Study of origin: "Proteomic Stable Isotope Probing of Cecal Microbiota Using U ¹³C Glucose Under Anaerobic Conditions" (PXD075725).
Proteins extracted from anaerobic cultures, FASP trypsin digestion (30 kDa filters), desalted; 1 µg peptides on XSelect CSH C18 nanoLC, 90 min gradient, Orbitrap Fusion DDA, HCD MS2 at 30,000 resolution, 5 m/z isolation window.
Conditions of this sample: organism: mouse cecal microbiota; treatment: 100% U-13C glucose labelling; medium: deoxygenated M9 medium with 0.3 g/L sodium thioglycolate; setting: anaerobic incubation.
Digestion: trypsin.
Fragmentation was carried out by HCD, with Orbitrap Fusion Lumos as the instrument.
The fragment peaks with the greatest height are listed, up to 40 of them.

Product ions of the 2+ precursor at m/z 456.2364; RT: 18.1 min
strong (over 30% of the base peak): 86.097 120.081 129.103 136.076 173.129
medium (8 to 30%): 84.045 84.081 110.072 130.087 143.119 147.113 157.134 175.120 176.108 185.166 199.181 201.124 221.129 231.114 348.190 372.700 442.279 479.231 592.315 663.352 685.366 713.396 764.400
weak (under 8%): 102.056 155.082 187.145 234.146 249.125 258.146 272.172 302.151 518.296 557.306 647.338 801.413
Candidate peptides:
- FTAIMGGSK (confidence 99%)
Modified residues: none
Chemical formula: C40H66N10O12S
Calculated mass: 910.4582 Da
Share of listed intensity explained: 57%
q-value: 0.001
Measured neutral mass: 910.458 Da
Cleavage: one end was not made by the enzyme
Interpreted peaks:
m/z 84.081: K-NH3 immonium
m/z 86.097: L/I immonium
m/z 120.081: F immonium
m/z 129.103: y(1)-H2O+
m/z 130.087: y(1)-NH3+
m/z 147.113: y(1)+
m/z 221.129: a(2)+
m/z 231.114: b(2)-H2O+
m/z 234.146: y(2)+
m/z 249.125: b(2)+
m/z 302.151: b(3)-H2O+
m/z 348.190: y(4)+
m/z 479.231: y(5)+
m/z 592.315: y(6)+
m/z 663.352: y(7)+
m/z 764.400: y(8)+